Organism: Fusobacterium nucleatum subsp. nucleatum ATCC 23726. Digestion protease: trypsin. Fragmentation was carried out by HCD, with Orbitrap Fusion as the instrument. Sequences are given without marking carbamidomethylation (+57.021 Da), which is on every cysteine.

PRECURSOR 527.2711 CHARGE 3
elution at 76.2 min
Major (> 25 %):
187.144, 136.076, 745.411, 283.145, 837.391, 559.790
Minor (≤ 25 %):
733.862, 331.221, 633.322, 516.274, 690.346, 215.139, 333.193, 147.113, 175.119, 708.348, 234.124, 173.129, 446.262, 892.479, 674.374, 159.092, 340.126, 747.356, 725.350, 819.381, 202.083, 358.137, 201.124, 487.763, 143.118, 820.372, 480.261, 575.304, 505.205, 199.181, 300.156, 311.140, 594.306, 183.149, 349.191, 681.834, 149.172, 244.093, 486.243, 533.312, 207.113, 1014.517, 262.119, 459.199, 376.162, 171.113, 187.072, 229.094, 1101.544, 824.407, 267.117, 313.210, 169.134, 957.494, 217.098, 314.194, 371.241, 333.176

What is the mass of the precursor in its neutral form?
1578.791 Da [(m/z − 1.00728) × 3].

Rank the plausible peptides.
LSNFSGPINFGDRR
Probability correct: 99%

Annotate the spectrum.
{"a2": 173.13, "y1": 175.12, "b2": 201.12, "y2-H2O": 313.21, "y2-NH3": 314.19, "y2": 331.22, "y4-NH3": 486.24, "y8++": 487.76, "y9++": 516.27, "y10++": 559.79, "y11++": 633.32, "y12-NH3++": 681.83, "y12++": 690.35, "y13-NH3++": 725.35, "y13++": 733.86, "y6-NH3": 747.36, "y8-NH3": 957.49, "y9-NH3": 1014.52, "y10-NH3": 1101.54}

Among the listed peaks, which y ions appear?
y1, y2, y8, y9, y10, y11, y12 and y13.

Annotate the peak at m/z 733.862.
m/z 733.862 represents y13++, namely the last 13 residues (SNFSGPINFGDRR), charge 2+.